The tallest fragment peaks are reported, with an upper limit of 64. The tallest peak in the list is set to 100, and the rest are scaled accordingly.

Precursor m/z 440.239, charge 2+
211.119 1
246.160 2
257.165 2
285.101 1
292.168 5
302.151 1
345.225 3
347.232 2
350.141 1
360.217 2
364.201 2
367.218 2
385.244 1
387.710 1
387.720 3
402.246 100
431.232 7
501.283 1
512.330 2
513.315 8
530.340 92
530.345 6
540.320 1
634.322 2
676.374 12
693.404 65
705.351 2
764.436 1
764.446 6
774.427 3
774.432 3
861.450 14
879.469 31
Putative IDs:
1) DAYKGVAR - 0.99
Chemical formula: C38H62N12O12; Calculated mass: 878.4610 Da; Intensity explained: 87%; Bonds covered: 7 of 7; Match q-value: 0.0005; Protein: Beta-barrel porin type 2 (CCNA_00162, A0A0H3C3X1); Location: 361-368
Assignments: 246.160 -> y2, 257.165 -> y5-NH3 2+, 292.168 -> int YK, 345.225 -> y3, 350.141 -> b3, 402.246 -> y4, 431.232 -> precursor-H2O 2+, 513.315 -> y5-NH3, 530.340 -> y5, 634.322 -> b6, 676.374 -> y6-NH3, 693.404 -> y6, 705.351 -> b7, 764.446 -> y7, 879.469 -> precursor

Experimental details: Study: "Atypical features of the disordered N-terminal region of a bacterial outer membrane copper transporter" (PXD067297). Sampled organism(s): Caulobacter vibrioides NA1000. The sample: strain: NA1000; medium: PYE. Digest: trypsin. Tandem mass spectra were obtained on timsTOF Pro.